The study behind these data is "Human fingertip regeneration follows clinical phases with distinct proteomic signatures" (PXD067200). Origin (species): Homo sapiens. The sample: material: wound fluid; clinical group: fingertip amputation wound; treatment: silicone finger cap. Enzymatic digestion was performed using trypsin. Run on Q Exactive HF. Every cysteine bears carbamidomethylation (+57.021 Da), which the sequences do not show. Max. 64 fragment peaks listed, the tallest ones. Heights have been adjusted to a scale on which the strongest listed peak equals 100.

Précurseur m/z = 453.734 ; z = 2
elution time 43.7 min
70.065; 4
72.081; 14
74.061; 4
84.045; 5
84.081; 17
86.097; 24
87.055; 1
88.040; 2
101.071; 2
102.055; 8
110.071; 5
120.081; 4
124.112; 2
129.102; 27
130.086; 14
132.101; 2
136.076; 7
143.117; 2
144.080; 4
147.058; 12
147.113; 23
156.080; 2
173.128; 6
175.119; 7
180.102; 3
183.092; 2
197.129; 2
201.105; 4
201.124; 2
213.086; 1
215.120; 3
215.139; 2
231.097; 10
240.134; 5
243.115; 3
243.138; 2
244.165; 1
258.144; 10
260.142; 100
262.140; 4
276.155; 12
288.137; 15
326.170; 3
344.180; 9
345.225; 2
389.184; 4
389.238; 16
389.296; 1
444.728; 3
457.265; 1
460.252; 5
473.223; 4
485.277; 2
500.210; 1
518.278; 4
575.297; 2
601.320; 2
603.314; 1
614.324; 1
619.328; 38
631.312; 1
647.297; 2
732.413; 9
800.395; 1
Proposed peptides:
  KMEELEK - 0.95
Modified residues: none | Chemical formula: C38H67N9O14S | Protein: DNA-directed RNA polymerase III subunit RPC7 (POLR3G, O15318) | Protein's organism: Homo sapiens | Measured neutral mass: 905.453 Da
Fragment assignments:
147.11 → y1
276.16 → y2
389.24 → y3
518.28 → y4
260.14 → b2
389.18 → b3
631.31 → b5
129.10 → y1-H2O
130.09 → y1-NH3
258.14 → y2-H2O
243.12 → b2-NH3
603.31 → a5
444.73 → precursor-H2O++
84.05 → immonium E-H2O
84.08 → immonium K-NH3
86.10 → immonium L/I
102.06 → immonium E